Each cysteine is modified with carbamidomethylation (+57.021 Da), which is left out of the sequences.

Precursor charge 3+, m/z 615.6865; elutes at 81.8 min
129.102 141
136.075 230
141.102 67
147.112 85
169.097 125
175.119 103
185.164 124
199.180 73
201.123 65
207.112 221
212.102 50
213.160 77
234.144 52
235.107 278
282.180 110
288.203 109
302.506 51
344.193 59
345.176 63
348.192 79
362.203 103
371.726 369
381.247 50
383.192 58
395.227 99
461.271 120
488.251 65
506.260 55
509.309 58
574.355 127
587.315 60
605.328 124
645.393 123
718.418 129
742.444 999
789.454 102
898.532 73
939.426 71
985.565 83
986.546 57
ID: YAIVSAIAASGVPALVQSK, 99%
Modified residues: none; Chemical formula: C84H141N21O25; Share of listed intensity explained: 83%; Backbone bonds with an ion: 14 of 18; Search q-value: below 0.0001; Protein match: Large ribosomal subunit protein uL4 C-terminal domain-containing protein (100114585, A0A7M7G9F4); Location: 124-142; Order taken from the database: Y1-A2, V4-A6, G11-V12
Fragment matches: 147.112 is y1, 234.144 is y2, 362.203 is y3, 461.271 is y4, 574.355 is y5, 645.393 is y6, 742.444 is y7, 371.726 is y7++, 898.532 is y9, 985.565 is y10, 235.107 is b2, 348.192 is b3, 605.328 is b6, 718.418 is b7, 789.454 is b8, 129.102 is y1-H2O, 344.193 is y3-H2O, 345.176 is y3-NH3, 587.315 is b6-H2O, 207.112 is a2, 141.102 is internal PA-CO, 169.097 is internal PA, 185.164 is internal IV-CO, 213.160 is internal IV, 282.180 is internal PAL, 381.247 is internal VPAL, 509.309 is internal PALVQ, 136.075 is Imm-Y

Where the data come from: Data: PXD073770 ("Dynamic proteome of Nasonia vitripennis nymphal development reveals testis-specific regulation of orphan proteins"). The sample derives from Nasonia vitripennis. Protease used: trypsin. The experiment used Q Exactive HF as its mass spectrometer.